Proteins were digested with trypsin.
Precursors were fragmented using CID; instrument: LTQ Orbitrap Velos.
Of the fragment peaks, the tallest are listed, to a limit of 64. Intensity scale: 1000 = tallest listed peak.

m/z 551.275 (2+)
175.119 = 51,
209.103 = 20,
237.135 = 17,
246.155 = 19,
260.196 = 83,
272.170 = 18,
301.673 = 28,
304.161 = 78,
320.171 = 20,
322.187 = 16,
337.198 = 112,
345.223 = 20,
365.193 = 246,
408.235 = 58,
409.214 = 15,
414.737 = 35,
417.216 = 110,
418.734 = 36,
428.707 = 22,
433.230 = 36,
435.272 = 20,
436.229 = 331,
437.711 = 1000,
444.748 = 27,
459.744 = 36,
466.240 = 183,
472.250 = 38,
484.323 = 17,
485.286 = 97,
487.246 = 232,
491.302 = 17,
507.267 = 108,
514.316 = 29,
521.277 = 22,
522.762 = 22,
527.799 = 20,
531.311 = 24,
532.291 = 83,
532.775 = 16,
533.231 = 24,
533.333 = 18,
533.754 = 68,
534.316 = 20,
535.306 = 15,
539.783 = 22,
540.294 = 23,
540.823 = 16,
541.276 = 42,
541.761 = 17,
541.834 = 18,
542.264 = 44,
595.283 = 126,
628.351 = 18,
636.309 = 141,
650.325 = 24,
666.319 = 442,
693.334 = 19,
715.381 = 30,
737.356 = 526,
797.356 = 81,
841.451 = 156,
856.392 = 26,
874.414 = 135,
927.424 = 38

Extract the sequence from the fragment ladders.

The uncharged mass of the precursor at m/z 551.275 (2+) is 1100.535 Da.

y ions: C-terminus first, starting mass water plus a proton (19.018):
y1 175.119: +156.101 = R
y2 246.155: +71.036 = A
y3 409.214: +163.059 = Y
y4 466.240: +57.026 = G
y5 595.283: +129.043 = E
y6 666.319: +71.036 = A
y7 737.356: +71.037 = A
y8 874.414: +137.058 = H
From the end of the y ladder to the whole peptide (MH+): 227.13 = possibly A + R, or L/I + N, or Q + V

Take a proton (1.007) as the start and read the b series from the N-terminus:
b 365.193: +364.186 = an unresolved gap
b 436.229: +71.036 = A
b 507.267: +71.038 = A
b 636.309: +129.042 = E
b 693.334: +57.025 = G
b 856.392: +163.058 = Y
b 927.424: +71.032 = A
The gap from the last b ion to the whole peptide (MH+, less water) is 156.11, which corresponds to R

The steps fix [gap 227.13]HAAEGYAR, where a mass stands for residues that they leave open.

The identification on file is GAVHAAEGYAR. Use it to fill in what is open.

227.13 Da is GAV, whose residues add up to 227.127.
Whole peptide: calculated 1100.536 Da, measured 1100.535.

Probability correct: 99%
Fragment matches: 437.711 = y8++, 737.356 = y7, 666.319 = y6, 436.229 = b5, 365.193 = b4, 487.246 = y9++, 466.240 = y4, 636.309 = b7, 874.414 = y8, 595.283 = y5, 337.198 = a4, 507.267 = b6, 408.235 = a5, 175.119 = y1, 542.264 = precursor-H2O++, 927.424 = b10, 856.392 = b9, 522.762 = y10++, 209.103 = internal HA, 246.155 = y2, 693.334 = b8, 237.135 = internal VH, 409.214 = y3